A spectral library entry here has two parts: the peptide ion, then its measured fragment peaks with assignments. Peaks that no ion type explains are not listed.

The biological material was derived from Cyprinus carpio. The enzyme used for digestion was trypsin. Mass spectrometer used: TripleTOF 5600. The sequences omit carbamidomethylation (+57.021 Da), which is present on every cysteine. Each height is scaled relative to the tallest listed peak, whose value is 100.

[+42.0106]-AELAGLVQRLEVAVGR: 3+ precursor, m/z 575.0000
102.0533 17 Imm-E
243.0980 35 b2
328.1819 24 a3
356.1766 35 b3
427.2259 23 b4
484.2317 11 b5
501.3105 11 y5
514.3091 11 y9++
563.8466 29 y10++
597.3261 11 b6
620.3749 17 y11++
648.8821 100 y12++
684.4208 72 y13++
740.9434 18 y14++
743.4376 29 y7
1010.5541 11 y9-NH3
1205.6720 6 b11-NH3
Confidence in the match: secure, 99%

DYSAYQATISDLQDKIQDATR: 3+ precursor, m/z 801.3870
136.0750 17 Imm-Y
175.1164 4 y1
251.1024 100 a2
279.0981 35 b2
292.1281 17 int(YQ)
304.1278 6 int(YSA-H2O)
316.1525 5 int(ISD)
322.1380 7 int(YSA)
347.2047 31 y3
348.1187 57 b3-H2O
363.1640 9 int(AYQ)
366.1300 18 b3
417.1942 3 int(TISD)
419.1569 32 b4-H2O
437.1656 12 b4
450.1967 4 int(SAYQ)
462.2286 9 y4
464.2118 3 int(YQAT)
529.2697 3 y9-NH3++
590.2861 30 y5
594.3279 8 y10++
600.2206 3 b5
651.8360 4 y11++
695.3521 23 y12++
703.3737 22 y6
751.8917 17 y13++
828.9258 7 y15-H2O++
831.4647 39 y7
837.9345 48 y15++
893.4532 10 y16-NH3++
901.9623 29 y16++
946.4935 32 y8
974.4973 4 y17-H2O++
983.4960 44 y17++
1019.0134 16 y18++
1053.5327 3 y19-H2O++
1056.5420 3 y9-H2O
1057.5118 7 y9-NH3
1062.5344 30 y19++
1074.5521 26 y9
1187.6394 30 y10
1285.6340 3 y11-NH3
1302.6722 25 y11
1371.6765 6 y12-H2O
1389.6957 81 y12
1484.7848 2 y13-H2O
1502.7767 20 y13
1603.8278 18 y14
1674.8658 10 y15
1784.9132 22 y16-H2O
Confidence in the match: secure, 99%